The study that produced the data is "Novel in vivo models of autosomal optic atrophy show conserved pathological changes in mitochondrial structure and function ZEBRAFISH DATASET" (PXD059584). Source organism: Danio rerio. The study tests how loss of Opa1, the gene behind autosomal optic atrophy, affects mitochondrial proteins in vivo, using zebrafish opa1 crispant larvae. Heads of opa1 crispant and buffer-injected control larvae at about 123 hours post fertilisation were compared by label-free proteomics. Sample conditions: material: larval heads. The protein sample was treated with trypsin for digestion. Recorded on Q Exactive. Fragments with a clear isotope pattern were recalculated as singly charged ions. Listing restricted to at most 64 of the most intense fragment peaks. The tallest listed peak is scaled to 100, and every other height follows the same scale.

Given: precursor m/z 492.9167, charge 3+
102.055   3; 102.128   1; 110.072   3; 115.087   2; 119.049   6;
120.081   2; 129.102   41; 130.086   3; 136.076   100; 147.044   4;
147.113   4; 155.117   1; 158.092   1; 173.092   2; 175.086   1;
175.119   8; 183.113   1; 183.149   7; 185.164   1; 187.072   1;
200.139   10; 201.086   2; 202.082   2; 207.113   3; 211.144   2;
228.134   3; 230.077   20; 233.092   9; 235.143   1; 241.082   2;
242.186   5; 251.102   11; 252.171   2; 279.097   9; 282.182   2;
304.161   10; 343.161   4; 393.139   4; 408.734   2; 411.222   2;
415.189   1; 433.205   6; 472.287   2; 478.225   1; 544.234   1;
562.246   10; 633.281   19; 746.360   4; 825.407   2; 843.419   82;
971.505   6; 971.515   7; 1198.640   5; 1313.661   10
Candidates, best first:
#1 YDNLKPIAEEER [99%]
Modifications: none
Chemical formula: C64H101N17O23
Error: +1.8 ppm
Precursor neutral mass: 1475.728 Da
Ions assigned:
136.076  Y immonium
843.419  y7
230.077  int(DN)
633.281  y5
251.102  a2
304.161  y2
1313.661  y11
562.246  y4
200.139  int(NL-CO)
279.097  b2
175.119  y1
971.515  y8
183.149  int(PI-CO)
433.205  y3
242.186  int(LK)
1198.640  y10
746.360  y6
343.161  int(DNL)
393.139  b3
102.055  E immonium
228.134  int(NL)
211.144  int(PI)
282.182  int(PIA)
825.407  y7-H2O
411.222  int(PIAE)
173.092  int(AE-CO)
202.082  int(DN-CO)
201.086  int(AE)
158.092  y1-NH3
544.234  y4-H2O
415.189  y3-H2O